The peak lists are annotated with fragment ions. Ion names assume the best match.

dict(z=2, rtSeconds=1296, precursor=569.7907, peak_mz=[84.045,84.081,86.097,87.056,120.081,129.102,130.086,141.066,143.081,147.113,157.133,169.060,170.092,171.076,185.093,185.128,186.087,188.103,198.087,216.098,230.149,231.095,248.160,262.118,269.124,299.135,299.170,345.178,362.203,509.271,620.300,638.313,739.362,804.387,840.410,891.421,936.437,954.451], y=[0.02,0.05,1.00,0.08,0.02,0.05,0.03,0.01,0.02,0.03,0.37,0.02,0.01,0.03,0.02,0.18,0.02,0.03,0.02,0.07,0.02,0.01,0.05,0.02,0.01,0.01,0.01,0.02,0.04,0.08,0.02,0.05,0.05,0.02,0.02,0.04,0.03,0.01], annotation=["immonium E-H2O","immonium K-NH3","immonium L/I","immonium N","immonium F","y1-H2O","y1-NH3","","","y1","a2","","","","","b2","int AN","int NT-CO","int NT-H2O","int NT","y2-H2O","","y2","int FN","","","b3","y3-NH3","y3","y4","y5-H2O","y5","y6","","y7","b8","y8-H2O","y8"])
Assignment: IANTTEFNTK - 99%
Formula: C49H79N13O18
Calculated monoisotopic mass: 1137.5666 Da
Share of listed intensity explained: 93%
Backbone bonds with an ion: 8 of 9
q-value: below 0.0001
From protein: Flagellin (BG04_3376, A0A0B6A9C8)
Position in protein: 124-133

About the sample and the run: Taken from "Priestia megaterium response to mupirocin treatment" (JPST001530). Sample from Priestia megaterium NBRC 15308 = ATCC 14581. The sample: strain: NBRC 15308 (ATCC 14581). Digestion was done with trypsin. Tandem mass spectra were obtained on Q Exactive.